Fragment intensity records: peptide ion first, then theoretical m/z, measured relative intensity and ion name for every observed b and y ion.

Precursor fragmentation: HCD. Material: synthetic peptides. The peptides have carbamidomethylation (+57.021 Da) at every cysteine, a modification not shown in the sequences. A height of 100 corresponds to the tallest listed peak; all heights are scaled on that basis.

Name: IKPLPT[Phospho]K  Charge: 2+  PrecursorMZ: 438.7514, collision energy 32
[147.113 16] y(1)
[242.186 50] b(2)
[318.162 2] y(5)^2+
[339.239 4] b(3)
[382.209 4] y(6)^2+
[425.180 46] y(3)
[538.264 5] y(4)
[635.316 100] y(5)
[763.411 4] y(6)

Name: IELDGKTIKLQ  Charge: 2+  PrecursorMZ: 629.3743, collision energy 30
[147.076 100] y(1)
[243.134 99] b(2)
[260.160 35] y(2)
[356.218 11] b(3)
[388.255 19] y(3)
[394.255 8] y(7)^2+
[451.769 14] y(8)^2+
[471.245 12] b(4)
[499.798 6] b(9)^2+
[508.311 77] y(9)^2+
[556.340 13] b(10)^2+
[572.832 43] y(10)^2+
[602.387 20] y(5)
[656.361 5] b(6)
[730.482 5] y(6)
[757.409 9] b(7)
[787.504 28] y(7)
[902.531 31] y(8)
[998.588 15] b(9)
[1015.615 33] y(9)
[1111.672 16] b(10)
[1144.657 7] y(10)

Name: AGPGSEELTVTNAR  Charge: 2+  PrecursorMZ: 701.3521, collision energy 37
[129.066 3] b(2)
[175.119 30] y(1)
[226.119 6] b(3)
[246.156 12] y(2)
[283.140 8] b(4)
[360.199 13] y(3)
[370.172 3] b(5)
[461.247 45] y(4)
[560.315 41] y(5)
[637.323 18] y(12)^2+
[661.363 100] y(6)
[774.447 80] y(7)
[903.489 74] y(8)
[1032.532 47] y(9)
[1119.564 41] y(10)
[1176.585 61] y(11)
[1273.638 4] y(12)
[1330.660 1] y(13)